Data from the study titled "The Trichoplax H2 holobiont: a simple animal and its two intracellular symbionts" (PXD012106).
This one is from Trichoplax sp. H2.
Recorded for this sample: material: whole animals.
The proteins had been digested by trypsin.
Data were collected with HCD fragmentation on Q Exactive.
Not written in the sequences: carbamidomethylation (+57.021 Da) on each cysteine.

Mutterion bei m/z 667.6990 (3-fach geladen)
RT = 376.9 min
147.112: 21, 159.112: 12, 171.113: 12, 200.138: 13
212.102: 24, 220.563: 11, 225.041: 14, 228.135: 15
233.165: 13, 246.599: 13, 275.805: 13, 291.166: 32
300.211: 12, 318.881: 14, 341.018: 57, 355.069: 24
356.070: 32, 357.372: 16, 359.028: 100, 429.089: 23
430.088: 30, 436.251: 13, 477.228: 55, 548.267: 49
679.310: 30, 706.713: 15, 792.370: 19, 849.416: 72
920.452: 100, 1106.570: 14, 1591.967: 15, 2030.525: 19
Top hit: GKGGVVVNLASVAGLMAGEGSK
ID confidence: fairly high
Error: +1.4 ppm; Matched intensity: 46%; Bond coverage: 8 of 21; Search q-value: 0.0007; Precursor neutral mass: 2000.075 Da
Peak assignments: {"920.45": "y10+", "849.42": "y9+", "477.23": "y5+", "548.27": "y6+", "291.17": "y3+", "679.31": "y7+", "147.11": "y1+", "228.14": "internal NL", "1106.57": "y12+", "200.14": "internal NL-CO", "171.11": "internal VA"}